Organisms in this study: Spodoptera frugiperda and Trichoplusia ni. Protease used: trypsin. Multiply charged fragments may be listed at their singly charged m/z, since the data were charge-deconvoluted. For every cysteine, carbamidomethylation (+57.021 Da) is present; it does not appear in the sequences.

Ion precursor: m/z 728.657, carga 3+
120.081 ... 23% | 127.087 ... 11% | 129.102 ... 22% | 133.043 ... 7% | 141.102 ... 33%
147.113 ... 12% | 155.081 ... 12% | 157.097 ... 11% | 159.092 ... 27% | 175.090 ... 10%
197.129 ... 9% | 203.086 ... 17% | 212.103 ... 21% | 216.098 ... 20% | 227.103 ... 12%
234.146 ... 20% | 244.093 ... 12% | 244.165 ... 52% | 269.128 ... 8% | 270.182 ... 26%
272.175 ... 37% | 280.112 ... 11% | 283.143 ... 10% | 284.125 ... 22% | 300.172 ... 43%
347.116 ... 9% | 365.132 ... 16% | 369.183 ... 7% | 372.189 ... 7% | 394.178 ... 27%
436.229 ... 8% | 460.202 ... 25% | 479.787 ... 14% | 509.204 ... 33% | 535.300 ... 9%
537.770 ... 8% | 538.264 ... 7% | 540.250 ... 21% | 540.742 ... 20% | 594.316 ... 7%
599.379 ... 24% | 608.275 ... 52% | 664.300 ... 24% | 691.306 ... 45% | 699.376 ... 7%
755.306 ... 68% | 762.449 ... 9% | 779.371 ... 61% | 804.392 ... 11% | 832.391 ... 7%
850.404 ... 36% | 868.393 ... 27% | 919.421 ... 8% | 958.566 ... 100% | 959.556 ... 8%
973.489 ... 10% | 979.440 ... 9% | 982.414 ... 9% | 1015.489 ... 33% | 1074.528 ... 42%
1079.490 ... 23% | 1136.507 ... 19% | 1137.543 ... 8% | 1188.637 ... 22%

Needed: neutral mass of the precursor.
The neutral mass is 2182.949 Da, from (m/z − 1.00728) × 3.

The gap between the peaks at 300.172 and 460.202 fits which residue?
The step is 160.030; cysteine (C) with carbamidomethylation has residue mass 160.031 and matches it.

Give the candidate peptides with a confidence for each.
IWCFGPEGTGPNIM[+15.9949]VDCSK, 99%

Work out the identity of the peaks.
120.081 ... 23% [Imm-F] | 127.087 ... 11% [?] | 129.102 ... 22% [y(1)-H2O] | 133.043 ... 7% [Imm-C(cam)] | 141.102 ... 33% [?]
147.113 ... 12% [y(1)] | 155.081 ... 12% [?] | 157.097 ... 11% [?] | 159.092 ... 27% [Imm-W] | 175.090 ... 10% [?]
197.129 ... 9% [?] | 203.086 ... 17% [?] | 212.103 ... 21% [?] | 216.098 ... 20% [int GTG] | 227.103 ... 12% [?]
234.146 ... 20% [y(2)] | 244.093 ... 12% [?] | 244.165 ... 52% [?] | 269.128 ... 8% [int GPN] | 270.182 ... 26% [?]
272.175 ... 37% [a(2)] | 280.112 ... 11% [?] | 283.143 ... 10% [?] | 284.125 ... 22% [int GPE] | 300.172 ... 43% [b(2)]
347.116 ... 9% [?] | 365.132 ... 16% [int CFG] | 369.183 ... 7% [?] | 372.189 ... 7% [?] | 394.178 ... 27% [y(3)]
436.229 ... 8% [?] | 460.202 ... 25% [b(3)] | 479.787 ... 14% [?] | 509.204 ... 33% [y(4)] | 535.300 ... 9% [?]
537.770 ... 8% [?] | 538.264 ... 7% [?] | 540.250 ... 21% [y(9) 2+] | 540.742 ... 20% [?] | 594.316 ... 7% [?]
599.379 ... 24% [?] | 608.275 ... 52% [y(5)] | 664.300 ... 24% [b(5)] | 691.306 ... 45% [y(6)-CH4SO] | 699.376 ... 7% [?]
755.306 ... 68% [y(6)] | 762.449 ... 9% [?] | 779.371 ... 61% [?] | 804.392 ... 11% [y(7)-CH4SO] | 832.391 ... 7% [?]
850.404 ... 36% [?] | 868.393 ... 27% [y(7)] | 919.421 ... 8% [?] | 958.566 ... 100% [?] | 959.556 ... 8% [?]
973.489 ... 10% [?] | 979.440 ... 9% [?] | 982.414 ... 9% [?] | 1015.489 ... 33% [y(9)-CH4SO] | 1074.528 ... 42% [?]
1079.490 ... 23% [y(9)] | 1136.507 ... 19% [y(10)] | 1137.543 ... 8% [?] | 1188.637 ... 22% [?]

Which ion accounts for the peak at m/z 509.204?
mz=509.204; ion=y(4); description=the last 4 residues (DCSK), charge 1+

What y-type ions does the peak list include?
y1, y2, y3, y4, y5, y6, y7, y9 and y10.

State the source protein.
Translation elongation factor 2-like (LOC113505410, A0A7E5WSW3, Trichoplusia ni), residues 635 to 653 (shared; other genes: 1).

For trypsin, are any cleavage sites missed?
No site was missed.